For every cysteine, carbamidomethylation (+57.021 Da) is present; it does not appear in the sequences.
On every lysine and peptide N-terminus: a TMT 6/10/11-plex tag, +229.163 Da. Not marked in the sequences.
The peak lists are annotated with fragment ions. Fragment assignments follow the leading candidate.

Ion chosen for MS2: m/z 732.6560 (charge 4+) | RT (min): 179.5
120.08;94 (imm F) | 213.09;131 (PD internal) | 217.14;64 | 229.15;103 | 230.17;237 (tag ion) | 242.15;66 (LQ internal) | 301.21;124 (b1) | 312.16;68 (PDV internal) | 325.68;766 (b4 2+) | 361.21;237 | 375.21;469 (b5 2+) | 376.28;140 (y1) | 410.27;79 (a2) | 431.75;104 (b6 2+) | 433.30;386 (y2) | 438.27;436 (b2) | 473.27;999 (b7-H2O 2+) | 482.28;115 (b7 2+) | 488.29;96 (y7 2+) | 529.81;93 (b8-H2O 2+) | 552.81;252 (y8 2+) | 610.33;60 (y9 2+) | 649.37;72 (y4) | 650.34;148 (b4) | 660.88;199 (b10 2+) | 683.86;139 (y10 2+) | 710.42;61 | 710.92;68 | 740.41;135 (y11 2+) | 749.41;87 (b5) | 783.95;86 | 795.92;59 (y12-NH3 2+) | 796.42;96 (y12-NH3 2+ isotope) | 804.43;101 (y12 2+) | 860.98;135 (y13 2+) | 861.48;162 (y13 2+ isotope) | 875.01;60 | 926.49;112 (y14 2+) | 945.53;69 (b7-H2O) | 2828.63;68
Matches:
1) AHPDVLTIMLQLFDEGRLTDGK | 0.99
Modifications: only the fixed ones
Calculated monoisotopic mass: 2926.5992 Da
Share of listed intensity explained: 89%
Protein match: Mitochondrial disaggregase (CLPB, Q9H078)
Taxon: Homo sapiens
Neutral mass: 2926.595 Da
Order not shown by the fragments: P3-D4, G16-L18, T19-D20

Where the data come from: The biological material was derived from Homo sapiens. Sample conditions: material: lung tissue; clinical group: never-smoker lung adenocarcinoma without EGFR or ALK alteration; extract: tryptic peptides, high-pH reversed-phase fraction, global proteome; fraction: 21. Proteolytic enzyme: trypsin. The measurements used Q Exactive as the mass spectrometer and HCD for fragmentation.